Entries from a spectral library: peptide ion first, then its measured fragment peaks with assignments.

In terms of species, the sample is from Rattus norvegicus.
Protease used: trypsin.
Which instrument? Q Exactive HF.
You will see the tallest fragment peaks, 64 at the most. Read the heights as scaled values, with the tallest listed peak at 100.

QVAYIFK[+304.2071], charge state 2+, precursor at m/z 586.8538
120.081 3 immonium F
136.076 21 immonium Y
143.082 1
157.097 29
157.134 1
185.128 4
200.140 1 a2
207.113 5 internal AY-CO
228.134 100 b2
230.170 5
232.177 1
233.165 1
233.180 2
235.108 5 internal AY
249.160 5 internal YI-CO
256.166 3
271.176 2 a3
277.153 3 internal YI
299.171 85 b3
305.215 4 intact tag
306.145 6
348.192 1 internal AYI
388.288 3
391.234 1
419.229 1
450.317 1
451.320 44 y1
462.235 11 b4
597.386 1
598.388 80 y2
711.473 36 y3
874.536 15 y4
945.573 2 y5
1015.607 2
P(correct): 95%